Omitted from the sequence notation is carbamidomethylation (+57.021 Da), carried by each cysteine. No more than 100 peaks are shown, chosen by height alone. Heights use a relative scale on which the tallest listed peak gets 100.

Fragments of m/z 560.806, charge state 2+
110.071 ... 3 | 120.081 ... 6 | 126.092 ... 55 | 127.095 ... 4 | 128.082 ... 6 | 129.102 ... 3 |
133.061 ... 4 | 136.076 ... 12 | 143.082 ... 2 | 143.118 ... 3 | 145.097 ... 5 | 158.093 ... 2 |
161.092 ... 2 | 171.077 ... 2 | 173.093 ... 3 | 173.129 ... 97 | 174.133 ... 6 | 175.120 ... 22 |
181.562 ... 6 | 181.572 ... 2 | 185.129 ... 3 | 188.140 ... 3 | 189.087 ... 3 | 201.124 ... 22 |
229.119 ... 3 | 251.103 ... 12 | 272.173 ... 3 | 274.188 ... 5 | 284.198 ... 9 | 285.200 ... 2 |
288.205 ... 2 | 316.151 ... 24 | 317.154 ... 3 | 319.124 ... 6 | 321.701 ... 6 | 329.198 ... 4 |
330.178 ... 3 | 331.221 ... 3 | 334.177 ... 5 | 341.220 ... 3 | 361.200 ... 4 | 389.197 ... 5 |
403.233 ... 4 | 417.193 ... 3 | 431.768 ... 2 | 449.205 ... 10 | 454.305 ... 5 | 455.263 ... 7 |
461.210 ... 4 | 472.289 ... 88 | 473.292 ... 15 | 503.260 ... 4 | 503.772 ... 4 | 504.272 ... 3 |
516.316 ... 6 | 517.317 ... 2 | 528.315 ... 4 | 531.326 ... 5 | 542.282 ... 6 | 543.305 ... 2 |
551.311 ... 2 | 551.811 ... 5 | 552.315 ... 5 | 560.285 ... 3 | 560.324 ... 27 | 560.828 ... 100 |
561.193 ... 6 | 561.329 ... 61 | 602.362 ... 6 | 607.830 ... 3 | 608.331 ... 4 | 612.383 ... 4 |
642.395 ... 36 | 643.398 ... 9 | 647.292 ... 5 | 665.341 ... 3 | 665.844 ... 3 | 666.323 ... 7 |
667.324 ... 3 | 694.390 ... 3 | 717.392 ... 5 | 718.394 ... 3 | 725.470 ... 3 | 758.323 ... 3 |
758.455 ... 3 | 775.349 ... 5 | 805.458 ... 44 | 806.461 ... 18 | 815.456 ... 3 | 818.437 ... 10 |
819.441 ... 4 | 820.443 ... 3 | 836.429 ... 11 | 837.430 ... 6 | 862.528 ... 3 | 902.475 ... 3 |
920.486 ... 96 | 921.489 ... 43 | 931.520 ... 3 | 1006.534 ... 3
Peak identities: K(ac)-17 immonium 126.092 | K(ac)-17 immonium isotope 127.095 | Y immonium 136.076 | K(ac) immonium 143.118 | y1-17 158.093 | a2 173.129 | a2 isotope 174.133 | y1 175.120 | b2 201.124 | internal LD 229.119 | y2 274.188 | b3 316.151 | b3 isotope 317.154 | y5^2 321.701 | internal YK(+42.01) 334.177 | y6^2 403.233 | internal DYK(+42.01) 449.205 | y4-17 455.263 | y4 472.289 | y4 isotope 473.292 | y5 642.395 | y5 isotope 643.398 | y6 805.458 | y6 isotope 806.461 | y7-18 902.475 | y7 920.486 | y7 isotope 921.489
Best candidate: SLDYK(+42.01)PTVR
Confidence in the match: secure
Modified residues: acetylation on K5
Matched intensity: 57%
Cleavages seen: 6 of 8
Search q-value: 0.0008
From protein: tRNA ligase (TRL1, P09880)
Organism: Saccharomyces cerevisiae
Stretches of unproven order: S1-L2, P6-T7

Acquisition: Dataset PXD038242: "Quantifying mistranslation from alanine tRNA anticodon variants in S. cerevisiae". The sample originates from Saccharomyces cerevisiae. Experimental condition: material: cells; medium: medium lacking leucine and uracil. Proteolysis: trypsin. Spectra from Orbitrap Eclipse, fragmentation method HCD.